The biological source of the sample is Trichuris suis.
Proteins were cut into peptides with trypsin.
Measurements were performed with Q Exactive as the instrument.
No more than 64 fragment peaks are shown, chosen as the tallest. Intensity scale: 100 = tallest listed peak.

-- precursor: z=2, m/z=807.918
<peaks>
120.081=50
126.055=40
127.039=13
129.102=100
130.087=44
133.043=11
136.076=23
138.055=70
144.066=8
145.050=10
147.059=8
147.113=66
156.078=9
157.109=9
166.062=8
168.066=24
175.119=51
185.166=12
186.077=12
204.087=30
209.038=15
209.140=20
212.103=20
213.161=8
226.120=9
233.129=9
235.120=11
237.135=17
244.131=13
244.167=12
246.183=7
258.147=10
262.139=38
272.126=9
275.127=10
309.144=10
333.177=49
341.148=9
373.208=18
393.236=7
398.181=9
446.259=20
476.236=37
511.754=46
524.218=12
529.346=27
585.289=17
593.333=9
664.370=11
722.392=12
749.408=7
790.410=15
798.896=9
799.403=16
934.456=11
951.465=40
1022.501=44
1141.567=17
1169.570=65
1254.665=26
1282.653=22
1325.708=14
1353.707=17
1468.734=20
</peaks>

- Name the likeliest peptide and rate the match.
  RHVLNESDAFIADK
Probability correct: 0.99

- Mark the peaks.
  Imm-F = 120.081, y(1)-18 = 129.102, y(1)-17 = 130.087, y(1) = 147.113, internal VL-28 = 185.166, internal HV-28 = 209.140, internal VL = 213.161, internal HV = 237.135, y(2)-18 = 244.131, y(2) = 262.139, y(3) = 333.177, b(3) = 393.236, y(4) = 446.259, b(8)^2 = 476.236, b(9)^2 = 511.754, b(10)^2 = 585.289, y(5) = 593.333, y(6) = 664.370, b(6) = 749.408, prec-17^2 = 799.403, b(8) = 951.465, b(9) = 1022.501, b(10) = 1169.570, a(11) = 1254.665, b(11) = 1282.653

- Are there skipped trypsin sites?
  missed=1; after R1.

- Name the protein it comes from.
  Triosephosphate isomerase (M513_01417, A0A085NRR9), residues 99 to 112; the same sequence is also encoded elsewhere (other genes: 1).

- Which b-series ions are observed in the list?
  b3, b6, b8, b9, b10 and b11.